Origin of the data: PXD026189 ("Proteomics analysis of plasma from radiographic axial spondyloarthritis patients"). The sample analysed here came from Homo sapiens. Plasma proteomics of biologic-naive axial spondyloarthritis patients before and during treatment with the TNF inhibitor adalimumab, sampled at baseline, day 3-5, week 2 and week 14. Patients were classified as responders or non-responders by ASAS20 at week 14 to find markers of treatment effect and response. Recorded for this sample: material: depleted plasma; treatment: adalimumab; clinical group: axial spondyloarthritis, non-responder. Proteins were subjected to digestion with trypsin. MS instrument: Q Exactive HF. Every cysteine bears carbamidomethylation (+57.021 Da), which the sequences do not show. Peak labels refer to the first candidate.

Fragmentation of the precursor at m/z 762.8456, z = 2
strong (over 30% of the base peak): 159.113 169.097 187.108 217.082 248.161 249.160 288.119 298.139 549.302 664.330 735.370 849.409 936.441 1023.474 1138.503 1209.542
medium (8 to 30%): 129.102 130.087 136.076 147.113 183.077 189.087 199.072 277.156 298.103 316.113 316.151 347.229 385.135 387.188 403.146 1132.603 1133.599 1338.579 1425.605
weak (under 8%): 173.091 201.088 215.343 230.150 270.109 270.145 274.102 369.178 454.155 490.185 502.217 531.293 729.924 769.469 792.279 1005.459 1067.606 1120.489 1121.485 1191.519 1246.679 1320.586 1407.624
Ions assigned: {"y1-18": 129.102, "y1-17": 130.087, "y1": 147.113, "a2": 159.113, "b2-18": 169.097, "int. EA-28": 173.091, "int. EA-18": 183.077, "b2": 187.108, "int. SE-28": 189.087, "int. SE-18": 199.072, "int. EA": 201.088, "int. SE": 217.082, "y2-18": 230.150, "y2": 248.161, "int. SEA-18": 270.109, "int. ADS": 274.102, "int. SEA": 288.119, "int. EAD-18": 298.103, "b3-18": 298.139, "int. EAD": 316.113, "b3": 316.151, "y3": 347.229, "b4-18": 369.178, "b4": 387.188, "int. SEAD": 403.146, "b5": 502.217, "y4-18": 531.293, "y4": 549.302, "y5": 664.330, "y6": 735.370, "y7": 849.409, "y8": 936.441, "y9-18": 1005.459, "y9": 1023.474, "y10-18": 1120.489, "y10-17": 1121.485, "y10": 1138.503, "y11-18": 1191.519, "y11": 1209.542, "y12-18": 1320.586, "y12": 1338.579, "y13": 1425.605}
Rank 1: VSEADSSNADW(ox)VTK
Est. probability: 90%
Chemical formula: C63H97N17O27 | Theoretical neutral mass: 1523.6740 Da | Matched intensity: 87% | Bond coverage: 13 of 13 | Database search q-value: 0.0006 | Source protein: Complement factor B (CFB, P00751) | Position in protein: 324-337 | Taxon: Homo sapiens | Neutral mass: 1523.677 Da | Stretches of unproven order: none